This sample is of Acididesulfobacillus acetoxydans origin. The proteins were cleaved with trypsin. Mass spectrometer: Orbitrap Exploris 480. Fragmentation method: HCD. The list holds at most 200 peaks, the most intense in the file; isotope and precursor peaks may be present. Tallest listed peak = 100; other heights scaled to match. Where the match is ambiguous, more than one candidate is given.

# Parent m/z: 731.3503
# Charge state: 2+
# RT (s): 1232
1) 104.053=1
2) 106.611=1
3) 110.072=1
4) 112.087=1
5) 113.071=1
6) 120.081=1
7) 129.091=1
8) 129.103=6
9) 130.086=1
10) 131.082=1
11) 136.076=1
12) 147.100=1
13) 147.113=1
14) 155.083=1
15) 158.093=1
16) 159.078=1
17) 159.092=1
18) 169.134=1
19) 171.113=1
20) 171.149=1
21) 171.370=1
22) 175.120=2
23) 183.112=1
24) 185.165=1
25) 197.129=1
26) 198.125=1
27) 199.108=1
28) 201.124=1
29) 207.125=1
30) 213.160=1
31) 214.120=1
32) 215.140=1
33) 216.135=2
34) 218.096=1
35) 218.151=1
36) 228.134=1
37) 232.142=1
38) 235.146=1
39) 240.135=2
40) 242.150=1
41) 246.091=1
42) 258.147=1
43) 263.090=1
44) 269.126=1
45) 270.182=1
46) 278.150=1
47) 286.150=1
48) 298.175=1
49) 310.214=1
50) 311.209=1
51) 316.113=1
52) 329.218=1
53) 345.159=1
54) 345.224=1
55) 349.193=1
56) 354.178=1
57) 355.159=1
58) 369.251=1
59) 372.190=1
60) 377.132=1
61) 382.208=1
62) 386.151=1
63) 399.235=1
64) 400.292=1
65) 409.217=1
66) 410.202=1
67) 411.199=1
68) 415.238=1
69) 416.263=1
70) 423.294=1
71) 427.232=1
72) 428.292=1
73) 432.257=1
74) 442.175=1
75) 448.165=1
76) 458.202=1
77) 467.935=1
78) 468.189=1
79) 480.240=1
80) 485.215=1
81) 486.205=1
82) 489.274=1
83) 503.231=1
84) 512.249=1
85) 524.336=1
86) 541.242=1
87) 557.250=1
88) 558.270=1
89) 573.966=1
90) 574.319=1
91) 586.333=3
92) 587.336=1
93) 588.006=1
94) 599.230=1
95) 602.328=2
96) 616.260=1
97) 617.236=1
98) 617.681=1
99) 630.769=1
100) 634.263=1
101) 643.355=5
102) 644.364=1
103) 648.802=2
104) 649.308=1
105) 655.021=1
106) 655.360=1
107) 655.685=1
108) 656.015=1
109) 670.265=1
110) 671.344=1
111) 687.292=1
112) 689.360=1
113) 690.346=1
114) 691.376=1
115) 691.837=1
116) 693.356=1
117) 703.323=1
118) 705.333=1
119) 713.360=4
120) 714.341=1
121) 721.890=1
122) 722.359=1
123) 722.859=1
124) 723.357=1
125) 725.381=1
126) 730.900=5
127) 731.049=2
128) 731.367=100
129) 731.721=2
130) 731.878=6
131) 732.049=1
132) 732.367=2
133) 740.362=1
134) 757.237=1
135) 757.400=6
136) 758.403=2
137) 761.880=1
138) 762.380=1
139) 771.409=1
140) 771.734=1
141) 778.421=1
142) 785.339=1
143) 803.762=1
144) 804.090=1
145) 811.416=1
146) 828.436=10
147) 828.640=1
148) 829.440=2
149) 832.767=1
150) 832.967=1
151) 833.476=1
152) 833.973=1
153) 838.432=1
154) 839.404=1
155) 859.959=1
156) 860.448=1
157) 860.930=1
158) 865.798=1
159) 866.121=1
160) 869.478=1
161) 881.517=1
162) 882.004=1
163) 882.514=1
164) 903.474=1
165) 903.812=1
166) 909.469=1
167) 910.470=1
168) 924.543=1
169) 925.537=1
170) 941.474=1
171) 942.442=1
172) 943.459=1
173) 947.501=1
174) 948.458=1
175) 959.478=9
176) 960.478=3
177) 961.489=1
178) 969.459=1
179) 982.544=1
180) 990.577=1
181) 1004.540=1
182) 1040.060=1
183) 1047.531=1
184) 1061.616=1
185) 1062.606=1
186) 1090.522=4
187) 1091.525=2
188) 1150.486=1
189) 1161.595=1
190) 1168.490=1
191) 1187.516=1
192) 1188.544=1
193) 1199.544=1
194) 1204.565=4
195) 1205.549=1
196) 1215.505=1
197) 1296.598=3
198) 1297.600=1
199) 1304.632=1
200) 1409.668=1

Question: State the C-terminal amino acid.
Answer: Arginine, written R.

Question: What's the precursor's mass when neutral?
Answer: 1460.686 Da [(m/z − 1.00728) × 2].

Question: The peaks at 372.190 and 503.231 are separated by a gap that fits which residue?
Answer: Spacing 131.041 -> methionine (M), residue mass 131.040.

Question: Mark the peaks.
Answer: 104.053 -> immonium M, 112.087 -> immonium R-NH3, 131.082 -> a2, 155.083 -> internal GP, 158.093 -> y1-NH3, 159.078 -> b2, 171.113 -> internal LG, 175.120 -> y1, 183.112 -> internal TV-H2O, 201.124 -> internal TV, 214.120 -> internal VN, 218.096 -> internal NM-CO, 232.142 -> y2, 240.135 -> b3-H2O, 246.091 -> internal NM, 258.147 -> b3, 263.090 -> internal MM, 269.126 -> internal NGP, 345.159 -> internal VNM, 345.224 -> y3, 354.178 -> b4-H2O, 355.159 -> b4-NH3, 372.190 -> b4, 377.132 -> internal NMM, 415.238 -> y4-NH3, 432.257 -> y4, 480.240 -> y10²⁺, 485.215 -> b5-H2O, 486.205 -> b5-NH3, 489.274 -> y5, 503.231 -> b5, 586.333 -> y6, 587.336 -> y6+i, 616.260 -> b6-H2O, 643.355 -> y7, 644.364 -> y7+i, 687.292 -> b7-H2O, 757.400 -> y8, 758.403 -> y8+i, 811.416 -> y9-NH3, 828.436 -> y9, 829.440 -> y9+i, 941.474 -> y10-H2O, 942.442 -> y10-NH3, 959.478 -> y10, 960.478 -> y10+i, 961.489 -> y10+2i, 1090.522 -> y11, 1091.525 -> y11+i, 1204.565 -> y12

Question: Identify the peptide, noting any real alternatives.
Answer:
1. GTVNMMANGPGSLGR | highly likely